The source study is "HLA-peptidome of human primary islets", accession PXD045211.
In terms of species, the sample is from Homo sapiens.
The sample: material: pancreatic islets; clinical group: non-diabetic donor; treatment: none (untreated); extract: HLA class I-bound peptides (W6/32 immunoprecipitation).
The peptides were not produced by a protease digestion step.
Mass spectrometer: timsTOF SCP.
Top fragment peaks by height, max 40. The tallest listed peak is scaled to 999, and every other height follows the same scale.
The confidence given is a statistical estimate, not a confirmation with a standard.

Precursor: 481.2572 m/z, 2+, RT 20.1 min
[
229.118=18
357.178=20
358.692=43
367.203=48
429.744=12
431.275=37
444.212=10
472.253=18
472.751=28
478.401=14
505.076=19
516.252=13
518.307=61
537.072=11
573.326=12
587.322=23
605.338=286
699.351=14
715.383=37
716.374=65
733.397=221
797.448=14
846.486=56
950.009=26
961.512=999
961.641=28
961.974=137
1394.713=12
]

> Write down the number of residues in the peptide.
It contains 9 residues.

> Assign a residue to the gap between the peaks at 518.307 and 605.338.
Gap of 87.031 observed, consistent with residue mass 87.032 for serine (S).

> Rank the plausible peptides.
1. DIQSSGRAK (confidence 99%)

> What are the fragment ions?
- 431.275: y4
- 518.307: y5
- 605.338: y6
- 733.397: y7
- 367.203: y7++
- 846.486: y8
- 229.118: b2
- 357.178: b3
- 444.212: b4
- 587.322: y6-H2O
- 715.383: y7-H2O
- 716.374: y7-NH3
- 358.692: y7-NH3++
- 472.253: p-H2O++
- 472.751: p-NH3++
- 961.512: p

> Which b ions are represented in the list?
b2, b3 and b4.